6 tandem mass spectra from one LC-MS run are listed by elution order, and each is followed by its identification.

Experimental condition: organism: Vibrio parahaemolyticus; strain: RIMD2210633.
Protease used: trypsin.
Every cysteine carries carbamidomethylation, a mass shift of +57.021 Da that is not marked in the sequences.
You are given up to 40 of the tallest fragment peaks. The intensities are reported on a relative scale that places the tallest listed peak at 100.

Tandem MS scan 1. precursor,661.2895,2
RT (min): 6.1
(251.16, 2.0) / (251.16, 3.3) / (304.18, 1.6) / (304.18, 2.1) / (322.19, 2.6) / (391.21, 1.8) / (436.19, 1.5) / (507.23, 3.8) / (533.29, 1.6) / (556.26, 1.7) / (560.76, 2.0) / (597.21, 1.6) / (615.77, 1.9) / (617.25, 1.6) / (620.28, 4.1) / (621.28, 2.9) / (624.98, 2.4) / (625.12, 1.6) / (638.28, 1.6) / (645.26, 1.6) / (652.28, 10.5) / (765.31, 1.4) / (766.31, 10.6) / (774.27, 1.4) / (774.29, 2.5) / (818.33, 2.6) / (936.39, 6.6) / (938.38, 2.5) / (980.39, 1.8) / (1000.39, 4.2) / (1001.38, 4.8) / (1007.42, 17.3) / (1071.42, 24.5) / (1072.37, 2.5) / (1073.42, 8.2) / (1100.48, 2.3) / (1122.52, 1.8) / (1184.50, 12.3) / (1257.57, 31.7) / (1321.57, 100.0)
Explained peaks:
304.18	b3-H2O
391.21	b4-H2O
507.23	y4
556.26	b5
652.28	prec-H2O++
766.31	y7
1000.39	y9
1007.42	y10-CH4SO
1071.42	y10
1184.50	y11
1321.57	prec
Plausible peptides:
- HLASM(+15.99)SGDSNMR, probability 90%
Elemental formula: C50H84N18O20S2
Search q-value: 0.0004

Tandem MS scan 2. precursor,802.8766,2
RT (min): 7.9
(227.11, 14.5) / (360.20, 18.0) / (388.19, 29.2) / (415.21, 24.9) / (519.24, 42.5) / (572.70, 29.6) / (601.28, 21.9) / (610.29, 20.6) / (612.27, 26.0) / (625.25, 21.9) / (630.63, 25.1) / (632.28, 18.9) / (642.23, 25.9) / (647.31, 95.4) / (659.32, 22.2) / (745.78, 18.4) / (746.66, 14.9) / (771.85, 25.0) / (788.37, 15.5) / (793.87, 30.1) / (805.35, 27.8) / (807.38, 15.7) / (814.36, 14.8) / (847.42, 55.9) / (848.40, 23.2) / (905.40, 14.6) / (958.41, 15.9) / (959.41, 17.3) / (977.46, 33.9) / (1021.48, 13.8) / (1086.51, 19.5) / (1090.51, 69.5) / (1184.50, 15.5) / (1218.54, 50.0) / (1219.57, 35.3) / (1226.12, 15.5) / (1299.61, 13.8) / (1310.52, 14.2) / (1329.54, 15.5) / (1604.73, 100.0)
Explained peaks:
415.21	y7-H2O++
519.24	y4
601.28	y10-NH3++
612.27	b6-NH3
647.31	y5
659.32	y11++
793.87	prec-H2O++
847.42	y7
1086.51	b10
1090.51	y9
1218.54	y10
1299.61	y11-H2O
Plausible peptides:
- TDAVQNETVQEENK, probability 90%
Elemental formula: C64H105N19O29
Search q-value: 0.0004

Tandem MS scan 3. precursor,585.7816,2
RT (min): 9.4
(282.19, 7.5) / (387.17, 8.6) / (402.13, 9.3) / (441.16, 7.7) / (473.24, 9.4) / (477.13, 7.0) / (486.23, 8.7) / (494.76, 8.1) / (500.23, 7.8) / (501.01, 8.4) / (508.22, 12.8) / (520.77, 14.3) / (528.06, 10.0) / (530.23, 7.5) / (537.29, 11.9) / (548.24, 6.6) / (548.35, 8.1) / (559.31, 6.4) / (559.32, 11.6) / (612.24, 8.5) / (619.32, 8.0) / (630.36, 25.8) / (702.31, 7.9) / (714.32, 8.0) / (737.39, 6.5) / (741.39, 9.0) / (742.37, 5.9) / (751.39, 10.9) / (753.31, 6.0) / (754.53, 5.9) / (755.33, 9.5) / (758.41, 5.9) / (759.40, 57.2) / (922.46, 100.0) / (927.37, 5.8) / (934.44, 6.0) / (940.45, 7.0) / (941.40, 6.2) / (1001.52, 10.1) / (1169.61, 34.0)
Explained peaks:
548.24	b5-CH4SO
559.32	y5
612.24	b5
630.36	y6
741.39	y7-H2O
742.37	y7-NH3
759.40	y7
922.46	y8
Plausible peptides:
- TM(+15.99)YEAGEVVR, probability 90%
Elemental formula: C49H79N13O18S
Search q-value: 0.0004

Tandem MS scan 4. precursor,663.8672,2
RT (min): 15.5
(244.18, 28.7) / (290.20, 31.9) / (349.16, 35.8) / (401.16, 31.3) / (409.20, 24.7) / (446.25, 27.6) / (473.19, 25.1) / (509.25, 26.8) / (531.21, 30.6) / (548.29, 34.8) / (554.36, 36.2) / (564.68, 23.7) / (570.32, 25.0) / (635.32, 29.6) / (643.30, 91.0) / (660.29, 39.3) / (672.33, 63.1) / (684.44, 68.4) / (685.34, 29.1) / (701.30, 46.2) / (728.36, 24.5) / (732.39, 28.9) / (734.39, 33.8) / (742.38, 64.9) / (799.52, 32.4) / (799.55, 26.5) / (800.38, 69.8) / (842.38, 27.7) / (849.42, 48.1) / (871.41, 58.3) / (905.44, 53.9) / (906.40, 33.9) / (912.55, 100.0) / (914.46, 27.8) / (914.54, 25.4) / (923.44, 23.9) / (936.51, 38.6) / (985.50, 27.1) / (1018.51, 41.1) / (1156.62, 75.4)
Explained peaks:
473.19	internal DEDL
643.30	b6
684.44	y6
742.38	b7
912.55	y8
1156.62	y10
Plausible peptides:
- VADEDLVVEIPK, probability 90%
Elemental formula: C59H99N13O21
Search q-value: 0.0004

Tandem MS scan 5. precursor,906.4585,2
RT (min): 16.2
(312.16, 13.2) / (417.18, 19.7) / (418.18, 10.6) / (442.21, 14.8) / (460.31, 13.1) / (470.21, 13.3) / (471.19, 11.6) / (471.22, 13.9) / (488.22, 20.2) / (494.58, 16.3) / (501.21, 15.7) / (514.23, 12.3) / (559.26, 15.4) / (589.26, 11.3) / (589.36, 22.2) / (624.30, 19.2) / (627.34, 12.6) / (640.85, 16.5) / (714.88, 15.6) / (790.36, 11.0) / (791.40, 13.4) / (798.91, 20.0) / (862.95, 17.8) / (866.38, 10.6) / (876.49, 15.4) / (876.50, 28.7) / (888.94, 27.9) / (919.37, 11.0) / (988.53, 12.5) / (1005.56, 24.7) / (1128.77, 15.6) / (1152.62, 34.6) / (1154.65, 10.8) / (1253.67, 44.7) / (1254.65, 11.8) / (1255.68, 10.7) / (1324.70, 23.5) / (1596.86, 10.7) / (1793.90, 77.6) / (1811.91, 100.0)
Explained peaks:
460.31	y4
470.21	b5-H2O
471.19	b5-NH3
488.22	b5
589.36	y5
627.34	y11++
798.91	y15++
862.95	y16++
876.50	y8
919.37	b9-NH3
988.53	y9-NH3
1005.56	y9
1152.62	y10
1253.67	y11
1324.70	y12
1811.91	prec
Plausible peptides:
- SQNSAATFESTVELSIK, probability 99%
Elemental formula: C77H126N20O30
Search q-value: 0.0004

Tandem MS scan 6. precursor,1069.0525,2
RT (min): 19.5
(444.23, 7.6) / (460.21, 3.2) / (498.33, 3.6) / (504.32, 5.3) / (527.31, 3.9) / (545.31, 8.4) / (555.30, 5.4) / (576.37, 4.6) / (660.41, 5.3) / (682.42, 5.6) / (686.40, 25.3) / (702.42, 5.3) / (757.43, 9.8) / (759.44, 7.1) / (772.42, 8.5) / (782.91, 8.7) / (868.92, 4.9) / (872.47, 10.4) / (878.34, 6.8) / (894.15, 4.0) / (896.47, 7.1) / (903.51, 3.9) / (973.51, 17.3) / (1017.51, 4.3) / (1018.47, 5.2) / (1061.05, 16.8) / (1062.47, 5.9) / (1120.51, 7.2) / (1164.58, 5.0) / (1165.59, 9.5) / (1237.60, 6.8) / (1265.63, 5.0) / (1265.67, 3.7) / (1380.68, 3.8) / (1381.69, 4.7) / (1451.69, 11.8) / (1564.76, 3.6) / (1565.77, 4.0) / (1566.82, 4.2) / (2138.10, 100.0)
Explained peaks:
460.21	b4
555.30	b5-H2O
686.40	b6
702.42	y7
757.43	b7
782.91	y15++
872.47	b8
973.51	b9
1017.51	y10
1164.58	y11
1265.63	y12
1380.68	y13
1381.69	y13 isotope
1451.69	y14
1564.76	y15
1565.77	y15 isotope
Plausible peptides:
- MQSLLLADTFDEAQATALAK, probability 90%
Elemental formula: C93H153N23O32S
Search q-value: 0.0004